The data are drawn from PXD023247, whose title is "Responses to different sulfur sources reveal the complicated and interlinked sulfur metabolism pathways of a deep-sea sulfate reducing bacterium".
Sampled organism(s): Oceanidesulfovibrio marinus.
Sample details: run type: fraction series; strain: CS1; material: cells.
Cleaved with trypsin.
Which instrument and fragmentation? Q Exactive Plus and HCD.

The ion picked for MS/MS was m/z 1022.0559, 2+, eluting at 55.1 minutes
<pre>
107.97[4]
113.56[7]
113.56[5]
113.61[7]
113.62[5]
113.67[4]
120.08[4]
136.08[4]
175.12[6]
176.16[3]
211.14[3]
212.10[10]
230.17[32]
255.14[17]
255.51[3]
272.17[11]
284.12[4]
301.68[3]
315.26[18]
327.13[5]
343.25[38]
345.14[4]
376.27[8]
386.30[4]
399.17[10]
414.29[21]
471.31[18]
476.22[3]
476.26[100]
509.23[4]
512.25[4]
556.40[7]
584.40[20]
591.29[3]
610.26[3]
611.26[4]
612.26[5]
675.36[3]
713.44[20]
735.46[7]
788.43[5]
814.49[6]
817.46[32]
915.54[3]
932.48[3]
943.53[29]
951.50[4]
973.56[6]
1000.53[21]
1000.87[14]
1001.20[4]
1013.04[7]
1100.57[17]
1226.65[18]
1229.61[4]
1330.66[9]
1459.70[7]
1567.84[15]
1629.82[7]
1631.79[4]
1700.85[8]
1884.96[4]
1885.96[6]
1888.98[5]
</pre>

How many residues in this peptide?
17 amino acid residues.

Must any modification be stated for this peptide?
Affirmative: a TMT 6/10/11-plex tag on the N-terminus.

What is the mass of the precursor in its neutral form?
In daltons, 2042.097, from (m/z − 1.00728) × 2.

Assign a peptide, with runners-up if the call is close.
[+229.1629]-LAGIETEPADLLDGFPR
Probability correct: 0.99

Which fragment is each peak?
y1	175.12
y2	272.17
y4	476.26
y5	591.29
y7	817.46
y8	932.48
y10	1100.57
y11	1229.61
y12	1330.66
y13	1459.70
y15	1629.82
y16	1700.85
b1	343.25
b2	414.29
b3	471.31
b4	584.40
b5	713.44
b6	814.49
b7	943.53
b10	1226.65
b13	1567.84
y2-NH3	255.14
a1	315.26
a2	386.30
a4	556.40
a7	915.54
p-H2O(2+)	1013.04
int. PAD	284.12
imm F	120.08
tag ion	230.17

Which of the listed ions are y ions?
y1, y2, y4, y5, y7, y8, y10, y11, y12, y13, y15 and y16.

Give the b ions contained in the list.
b1, b2, b3, b4, b5, b6, b7, b10 and b13.